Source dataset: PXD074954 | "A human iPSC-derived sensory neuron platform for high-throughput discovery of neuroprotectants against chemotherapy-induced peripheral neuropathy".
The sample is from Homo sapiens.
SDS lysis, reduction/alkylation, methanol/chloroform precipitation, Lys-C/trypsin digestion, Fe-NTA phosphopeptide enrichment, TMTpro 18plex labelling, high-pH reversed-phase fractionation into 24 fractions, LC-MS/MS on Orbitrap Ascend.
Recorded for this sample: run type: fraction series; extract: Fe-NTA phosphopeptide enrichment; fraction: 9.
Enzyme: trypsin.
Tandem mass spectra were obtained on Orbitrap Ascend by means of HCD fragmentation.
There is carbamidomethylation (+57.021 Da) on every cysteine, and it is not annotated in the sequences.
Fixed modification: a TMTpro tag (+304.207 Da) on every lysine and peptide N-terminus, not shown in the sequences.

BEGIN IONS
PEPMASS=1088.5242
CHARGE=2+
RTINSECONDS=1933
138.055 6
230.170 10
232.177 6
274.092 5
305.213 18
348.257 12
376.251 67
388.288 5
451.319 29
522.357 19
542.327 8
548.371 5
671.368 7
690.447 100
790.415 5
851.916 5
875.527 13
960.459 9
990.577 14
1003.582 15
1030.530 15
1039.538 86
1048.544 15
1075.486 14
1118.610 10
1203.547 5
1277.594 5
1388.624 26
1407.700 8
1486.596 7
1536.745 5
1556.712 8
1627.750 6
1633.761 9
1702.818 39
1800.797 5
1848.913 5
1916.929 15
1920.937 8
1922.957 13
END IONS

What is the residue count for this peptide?
Length: 15 residues.

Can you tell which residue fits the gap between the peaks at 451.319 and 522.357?
They sit 71.038 apart, and that matches alanine (A) (residue mass 71.037).

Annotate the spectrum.
| m/z | ion |
|---|---|
| 451.319 | y1+ |
| 522.357 | y2+ |
| 690.447 | y4+ |
| 875.527 | y6+ |
| 1003.582 | y7+ |
| 1118.610 | y8+ |
| 1407.700 | y11+ |
| 1536.745 | y12+ |
| 1800.797 | y14+ |
| 376.251 | b1+ |
| 1486.596 | b11+ |
| 1702.818 | y14-H3PO4+ |
| 851.916 | y14-H3PO4++ |
| 542.327 | b3-H3PO4+ |
| 671.368 | b4-H3PO4+ |
| 960.459 | b7-H3PO4+ |
| 1075.486 | b8-H3PO4+ |
| 1203.547 | b9-H3PO4+ |
| 1388.624 | b11-H3PO4+ |
| 1556.712 | b13-H3PO4+ |
| 1627.750 | b14-H3PO4+ |
| 348.257 | a1+ |
| 1039.538 | prec-H3PO4++ |
| 305.213 | cleaved tag |

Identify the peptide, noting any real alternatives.
APS[Phospho]ESSDDQGQPAAK
Confidence in the match: 0.99

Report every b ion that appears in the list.
b1 and b11.

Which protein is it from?
Protein turtle homolog B (IGSF9B, Q9UPX0), residues 792 to 806.

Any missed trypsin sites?
No.

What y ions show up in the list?
y1, y2, y4, y6, y7, y8, y11, y12 and y14.